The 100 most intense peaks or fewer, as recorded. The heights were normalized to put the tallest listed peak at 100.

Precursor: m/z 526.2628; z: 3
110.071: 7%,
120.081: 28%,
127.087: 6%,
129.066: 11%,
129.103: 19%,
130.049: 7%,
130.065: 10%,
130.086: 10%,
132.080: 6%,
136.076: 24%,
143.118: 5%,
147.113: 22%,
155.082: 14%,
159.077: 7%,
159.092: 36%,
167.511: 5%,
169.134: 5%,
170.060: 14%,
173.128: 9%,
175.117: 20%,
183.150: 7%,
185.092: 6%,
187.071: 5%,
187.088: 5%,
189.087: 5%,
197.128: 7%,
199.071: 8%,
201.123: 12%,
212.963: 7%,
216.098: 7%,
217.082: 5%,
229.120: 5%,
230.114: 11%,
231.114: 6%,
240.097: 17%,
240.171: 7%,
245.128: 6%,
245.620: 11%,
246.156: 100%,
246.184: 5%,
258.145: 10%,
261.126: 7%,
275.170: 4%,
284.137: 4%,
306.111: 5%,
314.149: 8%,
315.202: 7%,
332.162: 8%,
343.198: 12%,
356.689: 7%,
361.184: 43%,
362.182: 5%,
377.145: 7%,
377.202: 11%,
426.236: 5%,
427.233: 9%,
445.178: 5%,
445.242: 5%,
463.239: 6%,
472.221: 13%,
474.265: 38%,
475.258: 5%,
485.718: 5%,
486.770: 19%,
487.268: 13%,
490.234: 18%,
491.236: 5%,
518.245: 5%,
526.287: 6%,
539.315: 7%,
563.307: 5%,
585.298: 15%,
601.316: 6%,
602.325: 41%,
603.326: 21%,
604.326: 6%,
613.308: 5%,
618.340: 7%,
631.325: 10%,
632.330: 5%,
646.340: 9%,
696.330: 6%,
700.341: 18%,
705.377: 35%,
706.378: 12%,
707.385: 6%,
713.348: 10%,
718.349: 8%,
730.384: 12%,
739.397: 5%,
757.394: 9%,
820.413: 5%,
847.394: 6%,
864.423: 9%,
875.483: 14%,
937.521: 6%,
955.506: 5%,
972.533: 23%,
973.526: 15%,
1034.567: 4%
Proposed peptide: WPFSLSEQQLDAR
Conf.: 99%
Modifications: none; Chemical formula: C71H105N19O22; Theoretical neutral mass: 1575.7682 Da; Share of listed intensity explained: 40%; Source protein: Sorting nexin-27 (SNX27, A5PKA5); Position in protein: 223-235; Protein's organism: Bos taurus; Precursor neutral mass: 1575.767 Da; Order not fixed by the main ion series: W1-P2, F3-S4
Peak identities: 175.12 y1, 246.16 y2, 361.18 y3, 474.27 y4, 602.33 y5, 730.38 y6, 284.14 b2, 518.25 b4, 631.33 b5, 718.35 b6, 847.39 b7, 229.12 y4-NH3 2+, 585.30 y5-NH3, 713.35 y6-NH3, 356.69 y6-H2O 2+, 613.31 b5-H2O, 700.34 b6-H2O, 603.33 a5, 314.15 int. PFS-H2O, 332.16 int. PFS, 445.24 int. PFSL, 120.08 imm. F, 159.09 imm. W, 604.33 a5 iso1, 632.33 b5 iso1

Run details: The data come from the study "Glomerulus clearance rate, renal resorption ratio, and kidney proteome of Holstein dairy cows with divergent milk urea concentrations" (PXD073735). The sample originates from Bos taurus. The digestion used trypsin. The experiment used Q Exactive HF as its mass spectrometer.